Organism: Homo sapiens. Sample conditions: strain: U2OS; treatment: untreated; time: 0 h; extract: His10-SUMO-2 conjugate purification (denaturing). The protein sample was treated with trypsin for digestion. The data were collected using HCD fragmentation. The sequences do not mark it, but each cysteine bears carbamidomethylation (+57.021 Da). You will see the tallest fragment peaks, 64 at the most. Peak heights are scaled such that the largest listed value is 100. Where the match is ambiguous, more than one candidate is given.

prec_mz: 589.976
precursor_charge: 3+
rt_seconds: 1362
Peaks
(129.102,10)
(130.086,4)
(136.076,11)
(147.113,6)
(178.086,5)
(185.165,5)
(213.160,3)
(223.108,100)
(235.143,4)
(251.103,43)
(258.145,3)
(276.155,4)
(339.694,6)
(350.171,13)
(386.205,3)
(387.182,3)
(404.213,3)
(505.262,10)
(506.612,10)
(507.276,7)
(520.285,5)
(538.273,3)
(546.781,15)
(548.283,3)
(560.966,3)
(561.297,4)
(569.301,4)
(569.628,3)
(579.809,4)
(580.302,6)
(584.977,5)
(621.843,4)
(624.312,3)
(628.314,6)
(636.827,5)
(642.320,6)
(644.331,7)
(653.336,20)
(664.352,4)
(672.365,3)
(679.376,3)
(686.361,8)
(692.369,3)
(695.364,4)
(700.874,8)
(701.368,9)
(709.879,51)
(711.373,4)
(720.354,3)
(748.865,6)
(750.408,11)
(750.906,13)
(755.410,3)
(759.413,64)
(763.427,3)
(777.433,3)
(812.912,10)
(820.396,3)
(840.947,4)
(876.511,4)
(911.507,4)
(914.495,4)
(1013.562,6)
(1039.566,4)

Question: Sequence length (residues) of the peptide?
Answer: It has 14 residues.

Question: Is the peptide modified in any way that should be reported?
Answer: No, none to report.

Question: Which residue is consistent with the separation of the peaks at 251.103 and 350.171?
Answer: It works out to 99.068, which fits valine (V) (residue mass 99.068).

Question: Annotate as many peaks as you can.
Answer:
| m/z | ion |
|---|---|
| 147.113 | y1+ +K |
| 276.155 | y2+ +E |
| 404.213 | y3+ +Q |
| 505.262 | y4+ +T |
| 642.320 | y5+ +H |
| 755.410 | y6+ +I |
| 911.507 | y7+ +R |
| 1039.566 | y8+ +Q |
| 520.285 | y8++ |
| 653.336 | y10++ +EH |
| 709.879 | y11++ +L |
| 759.413 | y12++ +V |
| 506.612 | y12+++ |
| 840.947 | y13++ +Y |
| 560.966 | y13+++ |
| 251.103 | b2+ +SY |
| 350.171 | b3+ +V |
| 129.102 | y1-H2O+ |
| 130.086 | y1-NH3+ |
| 258.145 | y2-H2O+ |
| 386.205 | y3-H2O+ |
| 624.312 | y5-H2O+ |
| 579.809 | y9-H2O++ |
| 580.302 | y9-NH3++ |
| 644.331 | y10-H2O++ |
| 700.874 | y11-H2O++ |
| 701.368 | y11-NH3++ |
| 750.408 | y12-H2O++ |
| 750.906 | y12-NH3++ |
| 223.108 | a2+ |
| 185.165 | int(VL-CO) |
| 213.160 | int(VL) |
| 136.076 | Y immonium |
| 561.297 | y13+++ 13C |

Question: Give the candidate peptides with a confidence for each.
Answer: SYVLEHQRIHTQEK
Probability: 0.99